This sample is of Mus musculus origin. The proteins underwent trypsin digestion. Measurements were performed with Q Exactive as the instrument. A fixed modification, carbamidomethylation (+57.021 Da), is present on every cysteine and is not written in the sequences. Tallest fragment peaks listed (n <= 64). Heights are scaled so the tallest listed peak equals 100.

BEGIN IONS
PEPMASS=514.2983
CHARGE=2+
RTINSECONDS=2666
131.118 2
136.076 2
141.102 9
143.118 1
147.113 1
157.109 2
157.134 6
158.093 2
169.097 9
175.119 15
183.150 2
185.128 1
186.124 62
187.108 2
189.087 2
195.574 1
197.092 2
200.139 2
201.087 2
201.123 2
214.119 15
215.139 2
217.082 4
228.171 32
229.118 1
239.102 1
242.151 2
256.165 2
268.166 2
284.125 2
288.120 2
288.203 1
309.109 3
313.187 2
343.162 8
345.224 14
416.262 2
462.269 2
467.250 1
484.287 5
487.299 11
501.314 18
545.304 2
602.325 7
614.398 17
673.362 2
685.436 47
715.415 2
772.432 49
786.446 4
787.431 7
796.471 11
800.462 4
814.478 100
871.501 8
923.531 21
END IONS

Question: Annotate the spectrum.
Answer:
175.119	y1
288.203	y2
345.224	y3
501.314	y4
614.398	y5
685.436	y6
814.478	y7
214.119	b2
343.162	b3
157.109	y1-H2O
158.093	y1-NH3
484.287	y4-NH3
796.471	y7-H2O
197.092	b2-NH3
186.124	a2
157.134	internal AI-CO
185.128	internal AI
201.087	internal EA
201.123	internal VE-CO
229.118	internal VE

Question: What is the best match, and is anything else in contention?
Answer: NVEAIK(+27.99)GLR
Est. probability: 90%

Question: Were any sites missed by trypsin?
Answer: Missed cleavages: none.

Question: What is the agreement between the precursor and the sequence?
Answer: By calculation the m/z is 514.2984, which means an error of -0.1 ppm.

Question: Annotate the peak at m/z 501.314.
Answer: That's y4 at m/z 501.314, in other words the last 4 residues (KGLR), charge 1+.

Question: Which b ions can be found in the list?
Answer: b2 and b3.